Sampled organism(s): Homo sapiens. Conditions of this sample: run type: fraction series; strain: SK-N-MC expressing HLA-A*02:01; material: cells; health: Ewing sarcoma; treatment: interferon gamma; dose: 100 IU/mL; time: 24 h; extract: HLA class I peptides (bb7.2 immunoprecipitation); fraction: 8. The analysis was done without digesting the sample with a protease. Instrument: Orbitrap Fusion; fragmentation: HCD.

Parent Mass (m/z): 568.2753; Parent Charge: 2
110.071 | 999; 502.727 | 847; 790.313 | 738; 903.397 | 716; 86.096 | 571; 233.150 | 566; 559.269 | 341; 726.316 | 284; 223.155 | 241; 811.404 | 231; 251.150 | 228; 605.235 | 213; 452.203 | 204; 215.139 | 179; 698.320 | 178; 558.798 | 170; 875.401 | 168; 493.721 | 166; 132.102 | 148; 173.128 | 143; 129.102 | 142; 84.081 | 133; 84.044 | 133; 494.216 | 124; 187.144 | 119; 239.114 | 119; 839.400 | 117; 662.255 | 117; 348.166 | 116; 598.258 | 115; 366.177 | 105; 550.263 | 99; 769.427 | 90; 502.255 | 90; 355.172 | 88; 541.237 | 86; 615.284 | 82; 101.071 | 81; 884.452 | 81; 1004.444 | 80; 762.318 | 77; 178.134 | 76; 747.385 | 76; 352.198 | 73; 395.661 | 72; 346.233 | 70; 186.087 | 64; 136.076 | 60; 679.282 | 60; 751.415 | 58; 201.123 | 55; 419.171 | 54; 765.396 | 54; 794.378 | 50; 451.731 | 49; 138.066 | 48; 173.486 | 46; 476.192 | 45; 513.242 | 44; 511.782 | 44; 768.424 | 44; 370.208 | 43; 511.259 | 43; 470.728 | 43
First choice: RM(ox)DGEGQLTL [firm, 99%]
PTMs: oxidation on M2; Chemical formula: C45H78N14O18S; Calculated mass: 1134.5339 Da; Precursor mass error: +1.9 ppm; Backbone bonds with an ion: 7 of 9; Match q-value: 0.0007; From protein: Lon protease homolog 2, peroxisomal (LONP2, Q86WA8); Position in protein: 676-685; Species: Homo sapiens; Neutral mass: 1134.536 Da
Ion assignments: y1 (132.102) | y2 (233.150) | y3 (346.233) | b3 (419.171) | b4 (476.192) | b5 (605.235) | b6 (662.255) | b7 (790.313) | b7++ (395.661) | b8 (903.397) | b8++ (452.203) | b9 (1004.444) | b9++ (502.727) | y2-H2O (215.139) | b3-CH4SO (355.172) | b5-CH4SO (541.237) | b6-CH4SO (598.258) | b7-CH4SO (726.316) | b8-CH4SO (839.400) | b9-H2O++ (493.721) | b9-NH3++ (494.216) | a7 (762.318) | a8 (875.401) | parent-H2O++ (559.269) | GQ internal (186.087) | Imm-E-H2O (84.044) | Imm-L/I (86.096) | Imm-Q (101.071)
Probable second peptide in the scan: HLDPSLTHTI [z=2] - b2 (251.150) | b3 (366.177) | y3 (370.208) | b5 (550.263) | y7 (768.424)